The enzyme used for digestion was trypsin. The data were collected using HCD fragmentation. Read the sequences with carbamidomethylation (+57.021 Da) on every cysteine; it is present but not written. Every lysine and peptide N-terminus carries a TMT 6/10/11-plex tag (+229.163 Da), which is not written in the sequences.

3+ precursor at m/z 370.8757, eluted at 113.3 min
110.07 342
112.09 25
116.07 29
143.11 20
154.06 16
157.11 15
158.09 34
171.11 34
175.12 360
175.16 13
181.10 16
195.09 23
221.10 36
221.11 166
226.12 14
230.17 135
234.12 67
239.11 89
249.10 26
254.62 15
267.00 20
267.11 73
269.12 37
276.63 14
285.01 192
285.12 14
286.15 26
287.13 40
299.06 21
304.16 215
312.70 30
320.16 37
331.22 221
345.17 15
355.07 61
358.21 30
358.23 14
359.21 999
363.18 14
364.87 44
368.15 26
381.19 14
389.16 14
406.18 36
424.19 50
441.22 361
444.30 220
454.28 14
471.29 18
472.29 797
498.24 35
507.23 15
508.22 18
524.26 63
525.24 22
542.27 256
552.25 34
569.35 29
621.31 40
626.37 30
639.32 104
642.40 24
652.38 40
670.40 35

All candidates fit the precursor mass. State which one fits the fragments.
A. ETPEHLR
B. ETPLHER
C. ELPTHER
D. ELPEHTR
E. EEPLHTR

Answer: C
Number of matched b and y ions: 2 for A, 6 for B, 11 for C, 7 for D and 2 for E.

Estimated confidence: 99%
Annotation:
- 110.07: H immonium
- 112.09: R-NH3 immonium
- 157.11: y1-H2O
- 158.09: y1-NH3
- 175.12: y1
- 221.10: internal TH-H2O
- 221.11: y3^2
- 230.17: cleaved tag
- 239.11: internal TH
- 249.10: internal HE-H2O
- 267.11: internal HE
- 286.15: y2-H2O
- 287.13: y2-NH3
- 304.16: y2
- 320.16: y5^2
- 331.22: a1
- 359.21: b1
- 364.87: prec-H2O^3
- 368.15: internal THE
- 424.19: y3-NH3
- 441.22: y3
- 444.30: a2
- 454.28: b2-H2O
- 472.29: b2
- 524.26: y4-H2O
- 525.24: y4-NH3
- 542.27: y4
- 569.35: b3
- 621.31: y5-H2O
- 639.32: y5
- 642.40: a4
- 652.38: b4-H2O
- 670.40: b4